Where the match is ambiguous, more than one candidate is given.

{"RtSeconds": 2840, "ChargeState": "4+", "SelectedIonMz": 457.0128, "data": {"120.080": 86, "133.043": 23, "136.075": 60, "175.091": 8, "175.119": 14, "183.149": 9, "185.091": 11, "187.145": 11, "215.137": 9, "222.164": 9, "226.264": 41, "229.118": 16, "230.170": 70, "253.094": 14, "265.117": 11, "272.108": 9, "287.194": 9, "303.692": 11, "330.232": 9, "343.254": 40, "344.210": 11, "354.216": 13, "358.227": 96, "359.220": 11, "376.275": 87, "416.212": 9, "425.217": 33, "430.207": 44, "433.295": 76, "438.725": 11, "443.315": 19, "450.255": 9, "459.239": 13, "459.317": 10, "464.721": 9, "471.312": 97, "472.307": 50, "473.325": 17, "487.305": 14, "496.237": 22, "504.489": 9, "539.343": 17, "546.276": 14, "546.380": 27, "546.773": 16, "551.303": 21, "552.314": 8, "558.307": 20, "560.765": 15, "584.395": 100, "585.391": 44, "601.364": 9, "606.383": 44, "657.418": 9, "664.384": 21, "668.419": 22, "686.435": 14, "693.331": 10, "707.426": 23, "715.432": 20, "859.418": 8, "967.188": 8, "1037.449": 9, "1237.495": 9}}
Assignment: [TMT6plex]-QILMASGSTTFT[Dehydrated]K[TMT6plex]
Probability: 0.90
Modified residues: a TMT 6/10/11-plex tag on the N-terminus, dehydration on T12 and a TMT 6/10/11-plex tag on K13
Error: -0.0 ppm
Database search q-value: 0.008
Precursor neutral mass: 1824.022 Da
Order not fixed by the main ion series: A5-T9
Identified fragments:
| m/z | ion |
|---|---|
| 120.08 | imm(F) |
| 230.17 | whole tag |
| 303.69 | y3++ |
| 330.23 | a1 |
| 354.22 | y4++ |
| 358.23 | b1 |
| 376.28 | y1 |
| 443.32 | a2 |
| 459.32 | y2 |
| 471.31 | b2 |
| 584.40 | b3 |
| 606.38 | y3 |
| 707.43 | y4 |
| 715.43 | b4 |

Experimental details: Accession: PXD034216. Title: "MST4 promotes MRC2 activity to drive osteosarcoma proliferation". This sample is of Homo sapiens origin. The sample: strain: SaOS-2; material: osteosarcoma cells; tmt mix: MST4 overexpression and empty vector control, three replicates each. The protease here was trypsin. Data were collected with HCD fragmentation on Orbitrap Fusion.